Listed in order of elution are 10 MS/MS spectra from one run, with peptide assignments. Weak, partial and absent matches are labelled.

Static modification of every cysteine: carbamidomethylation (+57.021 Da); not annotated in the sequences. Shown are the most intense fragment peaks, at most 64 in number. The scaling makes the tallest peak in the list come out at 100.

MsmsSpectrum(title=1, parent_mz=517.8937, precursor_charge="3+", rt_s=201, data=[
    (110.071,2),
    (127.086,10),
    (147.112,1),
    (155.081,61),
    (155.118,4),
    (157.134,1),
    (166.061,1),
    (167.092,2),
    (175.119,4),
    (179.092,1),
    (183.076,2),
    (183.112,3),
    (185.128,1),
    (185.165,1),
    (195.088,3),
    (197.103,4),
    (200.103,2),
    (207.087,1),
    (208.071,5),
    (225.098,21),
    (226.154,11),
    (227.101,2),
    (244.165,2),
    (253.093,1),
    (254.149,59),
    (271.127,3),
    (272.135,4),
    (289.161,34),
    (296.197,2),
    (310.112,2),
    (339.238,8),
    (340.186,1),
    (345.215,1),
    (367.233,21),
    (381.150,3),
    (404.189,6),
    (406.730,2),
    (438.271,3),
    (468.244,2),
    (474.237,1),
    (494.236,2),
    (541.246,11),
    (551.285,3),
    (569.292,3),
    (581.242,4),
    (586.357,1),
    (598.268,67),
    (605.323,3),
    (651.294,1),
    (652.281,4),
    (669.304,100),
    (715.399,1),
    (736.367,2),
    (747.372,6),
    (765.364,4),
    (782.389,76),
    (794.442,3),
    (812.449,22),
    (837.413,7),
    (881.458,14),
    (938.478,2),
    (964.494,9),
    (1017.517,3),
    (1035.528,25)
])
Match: unidentified
Measured neutral mass: 1550.659 Da

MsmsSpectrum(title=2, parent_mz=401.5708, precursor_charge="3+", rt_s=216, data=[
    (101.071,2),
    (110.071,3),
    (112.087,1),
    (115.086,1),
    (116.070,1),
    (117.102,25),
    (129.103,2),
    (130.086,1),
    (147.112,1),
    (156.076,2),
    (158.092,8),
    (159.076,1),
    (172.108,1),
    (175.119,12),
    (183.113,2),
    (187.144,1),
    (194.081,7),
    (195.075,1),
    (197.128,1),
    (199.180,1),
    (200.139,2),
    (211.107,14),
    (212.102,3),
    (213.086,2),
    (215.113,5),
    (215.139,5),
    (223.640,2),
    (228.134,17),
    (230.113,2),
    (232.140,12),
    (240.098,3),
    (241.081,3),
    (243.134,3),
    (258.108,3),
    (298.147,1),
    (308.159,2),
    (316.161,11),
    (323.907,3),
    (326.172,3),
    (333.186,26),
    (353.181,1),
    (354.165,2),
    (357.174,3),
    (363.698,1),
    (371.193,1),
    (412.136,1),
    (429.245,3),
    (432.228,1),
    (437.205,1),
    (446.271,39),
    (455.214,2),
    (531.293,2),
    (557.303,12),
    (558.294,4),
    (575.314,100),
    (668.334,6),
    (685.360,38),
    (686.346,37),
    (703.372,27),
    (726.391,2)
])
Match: no peptide assigned
Measured neutral mass: 1201.691 Da

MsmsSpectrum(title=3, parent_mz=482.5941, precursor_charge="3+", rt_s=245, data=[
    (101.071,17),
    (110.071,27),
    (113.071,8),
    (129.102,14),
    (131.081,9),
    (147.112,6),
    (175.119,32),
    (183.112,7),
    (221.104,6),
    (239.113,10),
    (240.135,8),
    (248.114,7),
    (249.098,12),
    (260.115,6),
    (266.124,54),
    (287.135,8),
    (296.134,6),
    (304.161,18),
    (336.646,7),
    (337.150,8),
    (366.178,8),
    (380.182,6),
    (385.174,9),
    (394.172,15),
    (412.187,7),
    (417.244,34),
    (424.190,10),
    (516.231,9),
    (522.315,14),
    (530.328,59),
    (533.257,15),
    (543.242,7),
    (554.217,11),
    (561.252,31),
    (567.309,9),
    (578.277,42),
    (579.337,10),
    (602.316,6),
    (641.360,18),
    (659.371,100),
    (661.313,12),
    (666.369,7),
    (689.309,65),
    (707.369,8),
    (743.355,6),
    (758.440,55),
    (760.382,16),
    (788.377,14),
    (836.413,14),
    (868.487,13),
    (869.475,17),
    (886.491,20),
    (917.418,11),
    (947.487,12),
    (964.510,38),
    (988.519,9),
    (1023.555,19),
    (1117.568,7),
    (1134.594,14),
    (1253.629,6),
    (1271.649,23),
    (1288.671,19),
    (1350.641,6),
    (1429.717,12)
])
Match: unassigned
Measured neutral mass: 1444.760 Da

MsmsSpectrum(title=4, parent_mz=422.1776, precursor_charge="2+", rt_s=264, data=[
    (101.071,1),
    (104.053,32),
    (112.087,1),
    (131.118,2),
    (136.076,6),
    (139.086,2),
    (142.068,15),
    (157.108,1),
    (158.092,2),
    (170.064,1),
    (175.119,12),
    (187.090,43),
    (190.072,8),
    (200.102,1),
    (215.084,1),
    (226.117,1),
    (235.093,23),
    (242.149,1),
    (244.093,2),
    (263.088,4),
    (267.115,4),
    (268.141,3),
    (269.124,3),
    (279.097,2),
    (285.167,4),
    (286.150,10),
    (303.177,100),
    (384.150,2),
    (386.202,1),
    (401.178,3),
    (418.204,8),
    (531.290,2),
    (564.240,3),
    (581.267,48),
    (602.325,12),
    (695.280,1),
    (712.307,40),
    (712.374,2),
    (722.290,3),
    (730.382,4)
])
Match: no reliable match
Measured neutral mass: 842.341 Da

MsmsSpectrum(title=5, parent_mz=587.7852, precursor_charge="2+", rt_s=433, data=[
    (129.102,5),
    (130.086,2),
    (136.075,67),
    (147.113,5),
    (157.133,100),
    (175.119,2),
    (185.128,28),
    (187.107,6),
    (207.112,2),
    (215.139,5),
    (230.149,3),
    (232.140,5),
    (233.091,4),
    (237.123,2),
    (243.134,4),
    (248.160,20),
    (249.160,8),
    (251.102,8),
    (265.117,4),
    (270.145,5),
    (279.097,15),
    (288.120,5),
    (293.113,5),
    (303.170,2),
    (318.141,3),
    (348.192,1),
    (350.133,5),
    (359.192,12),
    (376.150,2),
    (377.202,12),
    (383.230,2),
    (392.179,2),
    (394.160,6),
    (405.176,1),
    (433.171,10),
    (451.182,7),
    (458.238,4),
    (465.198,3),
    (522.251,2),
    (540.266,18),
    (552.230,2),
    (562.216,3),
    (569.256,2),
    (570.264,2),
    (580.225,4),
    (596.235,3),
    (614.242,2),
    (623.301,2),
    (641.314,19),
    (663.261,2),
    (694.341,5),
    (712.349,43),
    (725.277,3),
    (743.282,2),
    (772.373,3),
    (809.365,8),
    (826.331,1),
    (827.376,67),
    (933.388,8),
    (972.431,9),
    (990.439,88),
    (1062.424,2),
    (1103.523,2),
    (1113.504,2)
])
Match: not identified
Measured neutral mass: 1173.556 Da

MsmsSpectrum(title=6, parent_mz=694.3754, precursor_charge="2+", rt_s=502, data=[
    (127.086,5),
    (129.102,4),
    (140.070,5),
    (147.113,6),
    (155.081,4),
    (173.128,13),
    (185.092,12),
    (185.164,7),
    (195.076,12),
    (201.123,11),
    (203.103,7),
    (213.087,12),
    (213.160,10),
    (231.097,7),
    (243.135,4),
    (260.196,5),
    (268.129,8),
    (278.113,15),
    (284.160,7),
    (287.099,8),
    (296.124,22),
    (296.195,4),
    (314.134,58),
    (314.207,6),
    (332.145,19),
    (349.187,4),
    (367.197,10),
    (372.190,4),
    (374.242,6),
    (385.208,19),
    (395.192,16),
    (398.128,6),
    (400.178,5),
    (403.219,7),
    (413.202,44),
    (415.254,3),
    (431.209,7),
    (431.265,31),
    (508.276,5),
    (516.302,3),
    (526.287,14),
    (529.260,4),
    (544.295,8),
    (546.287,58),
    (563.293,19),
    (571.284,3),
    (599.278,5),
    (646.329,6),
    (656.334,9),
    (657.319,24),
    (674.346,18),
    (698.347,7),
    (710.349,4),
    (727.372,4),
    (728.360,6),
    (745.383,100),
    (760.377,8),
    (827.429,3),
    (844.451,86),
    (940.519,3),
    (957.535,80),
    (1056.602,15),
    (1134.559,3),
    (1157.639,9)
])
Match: not identified
Measured neutral mass: 1386.736 Da

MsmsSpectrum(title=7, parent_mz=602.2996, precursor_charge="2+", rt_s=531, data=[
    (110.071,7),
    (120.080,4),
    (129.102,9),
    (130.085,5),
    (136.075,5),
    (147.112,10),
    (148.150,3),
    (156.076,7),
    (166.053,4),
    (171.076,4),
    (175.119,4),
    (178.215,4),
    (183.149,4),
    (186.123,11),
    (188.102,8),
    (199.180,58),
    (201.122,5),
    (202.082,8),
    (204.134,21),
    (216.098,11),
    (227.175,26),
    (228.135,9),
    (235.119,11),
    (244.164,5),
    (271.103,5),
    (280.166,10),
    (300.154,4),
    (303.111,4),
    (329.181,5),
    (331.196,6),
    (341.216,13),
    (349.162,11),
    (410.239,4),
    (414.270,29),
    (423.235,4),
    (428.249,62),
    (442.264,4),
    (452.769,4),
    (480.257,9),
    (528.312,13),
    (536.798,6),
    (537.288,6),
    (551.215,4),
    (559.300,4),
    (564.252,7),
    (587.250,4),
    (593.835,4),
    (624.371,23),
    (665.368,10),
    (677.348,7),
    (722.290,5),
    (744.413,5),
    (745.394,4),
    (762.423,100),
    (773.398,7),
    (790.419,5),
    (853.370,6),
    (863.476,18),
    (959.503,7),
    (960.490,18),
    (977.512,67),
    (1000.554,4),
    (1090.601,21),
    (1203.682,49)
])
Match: not identified
Measured neutral mass: 1202.585 Da

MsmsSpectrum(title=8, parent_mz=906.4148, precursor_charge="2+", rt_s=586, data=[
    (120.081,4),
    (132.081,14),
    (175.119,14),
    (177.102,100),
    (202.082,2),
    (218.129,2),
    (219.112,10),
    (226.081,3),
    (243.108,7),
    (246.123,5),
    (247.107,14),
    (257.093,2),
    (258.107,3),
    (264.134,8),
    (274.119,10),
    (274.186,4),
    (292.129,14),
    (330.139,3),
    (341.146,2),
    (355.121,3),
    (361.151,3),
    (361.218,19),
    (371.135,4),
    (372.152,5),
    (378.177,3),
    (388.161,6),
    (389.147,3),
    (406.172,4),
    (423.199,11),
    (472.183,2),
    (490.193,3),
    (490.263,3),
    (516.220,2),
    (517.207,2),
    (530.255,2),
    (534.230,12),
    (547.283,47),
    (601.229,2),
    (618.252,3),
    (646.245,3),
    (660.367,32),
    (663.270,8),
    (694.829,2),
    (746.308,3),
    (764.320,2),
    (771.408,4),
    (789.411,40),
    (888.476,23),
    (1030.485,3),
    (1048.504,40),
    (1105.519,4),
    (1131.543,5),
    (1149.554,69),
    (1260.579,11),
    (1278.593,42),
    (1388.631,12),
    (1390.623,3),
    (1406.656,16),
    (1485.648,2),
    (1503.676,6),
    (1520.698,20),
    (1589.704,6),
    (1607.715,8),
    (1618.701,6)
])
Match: none found
Measured neutral mass: 1810.815 Da

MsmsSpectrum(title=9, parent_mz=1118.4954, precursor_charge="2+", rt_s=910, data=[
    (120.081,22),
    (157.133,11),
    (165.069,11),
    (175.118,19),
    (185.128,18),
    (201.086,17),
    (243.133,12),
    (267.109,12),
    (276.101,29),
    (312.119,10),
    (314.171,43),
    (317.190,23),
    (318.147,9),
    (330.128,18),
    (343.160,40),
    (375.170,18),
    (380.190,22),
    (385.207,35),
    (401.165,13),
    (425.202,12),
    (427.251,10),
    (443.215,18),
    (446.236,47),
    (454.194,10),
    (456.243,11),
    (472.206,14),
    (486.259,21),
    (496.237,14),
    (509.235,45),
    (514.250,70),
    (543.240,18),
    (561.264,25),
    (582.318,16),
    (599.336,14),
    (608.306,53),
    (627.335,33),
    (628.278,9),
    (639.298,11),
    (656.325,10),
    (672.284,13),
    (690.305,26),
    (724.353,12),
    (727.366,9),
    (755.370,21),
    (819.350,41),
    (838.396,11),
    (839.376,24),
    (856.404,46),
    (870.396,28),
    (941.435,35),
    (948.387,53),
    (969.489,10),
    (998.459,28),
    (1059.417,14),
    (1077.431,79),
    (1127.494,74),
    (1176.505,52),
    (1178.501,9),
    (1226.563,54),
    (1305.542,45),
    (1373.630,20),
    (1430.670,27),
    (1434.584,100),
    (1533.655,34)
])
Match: no peptide assigned
Measured neutral mass: 2234.976 Da

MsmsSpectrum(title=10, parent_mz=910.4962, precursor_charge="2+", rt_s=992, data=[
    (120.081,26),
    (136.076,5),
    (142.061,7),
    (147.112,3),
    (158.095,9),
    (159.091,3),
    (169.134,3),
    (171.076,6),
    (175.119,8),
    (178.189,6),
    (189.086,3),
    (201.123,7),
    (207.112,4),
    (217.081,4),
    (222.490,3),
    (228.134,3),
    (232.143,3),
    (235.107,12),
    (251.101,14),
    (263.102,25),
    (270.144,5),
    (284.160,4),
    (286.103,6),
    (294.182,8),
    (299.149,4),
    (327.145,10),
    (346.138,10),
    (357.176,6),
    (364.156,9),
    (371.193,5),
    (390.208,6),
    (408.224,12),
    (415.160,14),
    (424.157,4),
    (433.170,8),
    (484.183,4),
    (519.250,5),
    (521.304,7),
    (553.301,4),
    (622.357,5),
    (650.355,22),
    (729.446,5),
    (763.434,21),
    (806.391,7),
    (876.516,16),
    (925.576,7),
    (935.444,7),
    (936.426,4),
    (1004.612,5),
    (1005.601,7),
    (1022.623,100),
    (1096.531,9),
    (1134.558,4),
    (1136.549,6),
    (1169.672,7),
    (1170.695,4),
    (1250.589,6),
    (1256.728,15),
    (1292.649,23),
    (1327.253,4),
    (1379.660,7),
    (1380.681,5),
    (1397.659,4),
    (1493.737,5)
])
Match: FDTSISFPPVNLEIIK
Reliability: 99%
Measured neutral mass: 1818.978 Da
Peak annotations: y9 at 1022.623; imm. F at 120.081; b2 at 263.102; PPVNLE internal at 650.355; y11 at 1256.728; PPVN internal at 408.224; a2 at 235.107; b3-H2O at 346.138; b3 at 364.156; PPV internal at 294.182; b4-H2O at 433.170; PPVNL internal at 521.304; y9-NH3 at 1005.601; SI internal at 201.123; y10 at 1169.672; y8 at 925.576; TS-H2O internal at 171.076; NLE internal at 357.176; y6 at 729.446; y9-H2O at 1004.612; DT internal at 217.081; PVNLE internal at 553.301; TS internal at 189.086; NL internal at 228.134; y1 at 147.112

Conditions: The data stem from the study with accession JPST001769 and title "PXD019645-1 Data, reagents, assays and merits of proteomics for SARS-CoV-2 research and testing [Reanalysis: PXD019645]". The protein sample was treated with trypsin for digestion. The data come from Orbitrap Fusion Lumos.